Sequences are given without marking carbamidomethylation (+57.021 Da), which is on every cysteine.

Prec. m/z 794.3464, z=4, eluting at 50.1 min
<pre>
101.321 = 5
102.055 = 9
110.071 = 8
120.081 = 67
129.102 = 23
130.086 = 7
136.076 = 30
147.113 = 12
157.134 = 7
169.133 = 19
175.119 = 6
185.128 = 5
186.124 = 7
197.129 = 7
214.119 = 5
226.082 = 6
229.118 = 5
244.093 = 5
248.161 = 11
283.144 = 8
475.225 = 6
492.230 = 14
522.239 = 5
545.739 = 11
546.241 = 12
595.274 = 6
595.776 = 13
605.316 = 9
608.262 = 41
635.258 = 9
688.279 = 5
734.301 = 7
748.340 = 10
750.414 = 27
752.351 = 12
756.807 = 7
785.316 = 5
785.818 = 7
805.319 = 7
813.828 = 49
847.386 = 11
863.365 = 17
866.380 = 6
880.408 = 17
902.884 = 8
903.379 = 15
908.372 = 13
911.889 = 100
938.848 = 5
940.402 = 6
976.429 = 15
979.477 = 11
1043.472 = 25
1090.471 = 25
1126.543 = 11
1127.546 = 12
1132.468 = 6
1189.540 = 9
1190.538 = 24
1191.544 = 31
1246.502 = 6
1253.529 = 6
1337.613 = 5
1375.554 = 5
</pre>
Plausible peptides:
1. VDLEISPDFLAVPVGGHENSHCICGNER with an iron(III) ion in place of three protons (+52.911 Da); the site is not settled 0.90
From protein: Pregnancy zone protein (Pzp, Q61838); Location: 838-865; Organism: Mus musculus; Measured neutral mass: 3173.356 Da
Assigned peaks: {"911.889": "y(16)^2+", "120.081": "imm. F", "813.828": "y(14)^2+", "608.262": "y(16)^3+", "169.133": "internal-VP-CO", "863.365": "y(15)^2+", "903.379": "y(16)-NH3^2+", "908.372": "y(7)", "748.340": "y(6)", "635.258": "y(5)", "102.055": "imm. E", "902.884": "y(16)-H2O^2+", "110.071": "imm. H", "197.129": "internal-VP", "756.807": "y(12)^2+", "805.319": "y(14)-NH3^2+", "785.818": "y(13)^2+ isotope", "157.134": "internal-LA-CO", "1253.529": "b(11)", "175.119": "y(1)", "1132.468": "y(9)", "226.082": "internal-EN-H2O", "1246.502": "y(10)", "475.225": "y(4)", "244.093": "internal-EN", "185.128": "internal-LA", "785.316": "y(13)^2+", "229.118": "internal-DL", "1375.554": "y(11)", "214.119": "internal-VGG", "688.279": "y(11)^2+"}

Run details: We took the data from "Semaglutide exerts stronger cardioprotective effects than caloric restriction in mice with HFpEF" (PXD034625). Sampled organism(s): Mus musculus. Aged female mice were fed a high-fat diet with angiotensin II infusion to model HFpEF, then treated with semaglutide, vehicle or pair feeding, and compared with chow controls. Left ventricle and plasma proteomes were measured. Conditions of this sample: material: blood plasma. The sample was digested using trypsin. Fragmentation mode: HCD.